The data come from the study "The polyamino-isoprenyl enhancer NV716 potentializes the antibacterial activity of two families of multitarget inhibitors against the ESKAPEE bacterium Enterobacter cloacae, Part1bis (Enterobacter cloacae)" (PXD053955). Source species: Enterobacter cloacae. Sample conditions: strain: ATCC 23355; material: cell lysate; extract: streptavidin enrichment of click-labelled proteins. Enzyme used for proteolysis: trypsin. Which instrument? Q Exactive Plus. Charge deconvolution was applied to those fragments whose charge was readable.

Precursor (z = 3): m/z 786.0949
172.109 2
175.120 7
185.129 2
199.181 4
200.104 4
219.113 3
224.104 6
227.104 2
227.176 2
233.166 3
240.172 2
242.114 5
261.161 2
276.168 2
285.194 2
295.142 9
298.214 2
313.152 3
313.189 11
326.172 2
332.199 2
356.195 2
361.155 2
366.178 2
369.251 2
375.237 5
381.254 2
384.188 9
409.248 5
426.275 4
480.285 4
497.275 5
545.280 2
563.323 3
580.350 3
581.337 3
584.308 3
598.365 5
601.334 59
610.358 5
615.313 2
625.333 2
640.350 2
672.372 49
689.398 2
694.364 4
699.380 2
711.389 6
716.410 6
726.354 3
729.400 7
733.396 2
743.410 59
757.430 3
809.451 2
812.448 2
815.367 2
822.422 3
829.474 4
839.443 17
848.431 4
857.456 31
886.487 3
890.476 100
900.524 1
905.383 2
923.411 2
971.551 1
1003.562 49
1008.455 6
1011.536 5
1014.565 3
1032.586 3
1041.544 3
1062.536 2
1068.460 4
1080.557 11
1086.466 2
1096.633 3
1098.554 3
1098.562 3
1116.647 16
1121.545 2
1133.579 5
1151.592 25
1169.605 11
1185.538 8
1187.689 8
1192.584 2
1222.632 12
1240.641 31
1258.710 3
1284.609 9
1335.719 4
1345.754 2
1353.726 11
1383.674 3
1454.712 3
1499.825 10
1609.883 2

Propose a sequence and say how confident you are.
QALLATMQPGSAALIFAAPEVTR
Certainty: 0.99
Also possible: none close

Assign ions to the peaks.
172.109 a2, 175.120 y1, 185.129 int(AL), 199.181 int(LL-CO), 200.104 b2, 219.113 int(FA), 224.104 int(PGS-H2O), 227.104 int(PE), 227.176 int(LL), 233.166 int(IF-CO), 242.114 int(PGS), 261.161 int(IF), 276.168 y2, 285.194 a3, 298.214 int(ALL), 313.152 int(PGSA), 313.189 b3, 326.172 int(PEV), 332.199 int(IFA), 361.155 int(TMQ), 369.251 int(ALLA), 375.237 y3, 384.188 int(PGSAA), 409.248 b4-NH3, 426.275 b4, 480.285 b5-NH3, 497.275 int(PGSAAL), 580.350 b6-H2O, 581.337 b6-NH3, 584.308 y5-NH3, 598.365 b6, 601.334 y5, 672.372 y6, 711.389 b7-H2O, 729.400 b7, 743.410 y7, 839.443 b8-H2O, 857.456 b8, 890.476 y8, 1003.562 y9, 1011.536 b10, 1080.557 b11-H2O, 1098.562 b11, 1116.647 y10, 1151.592 b12-H2O, 1169.605 b12, 1187.689 y11, 1222.632 b13-H2O, 1240.641 b13, 1335.719 b14-H2O, 1345.754 y13, 1353.726 b14, 1499.825 y15, 1609.883 y16-H2O

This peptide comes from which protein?
Xaa-Pro aminopeptidase (pepP, A0A144PMB3), residues 13 to 35.

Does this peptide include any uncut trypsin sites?
None present.

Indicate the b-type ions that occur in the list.
b2, b3, b4, b6, b7, b8, b10, b11, b12, b13 and b14.